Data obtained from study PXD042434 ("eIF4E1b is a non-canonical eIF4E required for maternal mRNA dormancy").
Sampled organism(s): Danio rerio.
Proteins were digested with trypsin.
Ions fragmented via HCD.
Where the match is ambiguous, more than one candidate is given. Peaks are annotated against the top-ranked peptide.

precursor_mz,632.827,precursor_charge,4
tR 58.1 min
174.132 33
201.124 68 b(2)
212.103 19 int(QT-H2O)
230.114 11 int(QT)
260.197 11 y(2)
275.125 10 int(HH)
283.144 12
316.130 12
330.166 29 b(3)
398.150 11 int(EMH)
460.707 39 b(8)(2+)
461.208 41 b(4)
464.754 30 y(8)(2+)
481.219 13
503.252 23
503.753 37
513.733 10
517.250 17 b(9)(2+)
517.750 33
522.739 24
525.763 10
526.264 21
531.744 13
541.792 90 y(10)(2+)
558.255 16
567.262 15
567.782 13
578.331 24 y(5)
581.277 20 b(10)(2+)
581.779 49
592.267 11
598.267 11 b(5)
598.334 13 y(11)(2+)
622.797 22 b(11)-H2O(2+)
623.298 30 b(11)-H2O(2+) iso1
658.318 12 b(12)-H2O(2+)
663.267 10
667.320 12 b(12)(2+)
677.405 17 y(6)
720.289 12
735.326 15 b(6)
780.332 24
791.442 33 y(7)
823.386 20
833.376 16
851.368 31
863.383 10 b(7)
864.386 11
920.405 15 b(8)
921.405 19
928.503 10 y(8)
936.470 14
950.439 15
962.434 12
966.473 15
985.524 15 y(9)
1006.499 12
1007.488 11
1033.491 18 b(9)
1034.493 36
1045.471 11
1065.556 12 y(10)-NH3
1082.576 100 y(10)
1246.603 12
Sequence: SIEMHHQGLQTALPGHNVGFNIK
Estimated probability: 0.99
PTMs: none | Chemical formula: C111H174N34O32S | Intensity explained: 55% | Backbone bonds with an ion: 17 of 22 | Protein's organism: Danio rerio | Neutral mass: 2527.279 Da | Residues whose order the peaks leave open: S1-I2, T11-A12, G19-N21, I22-K23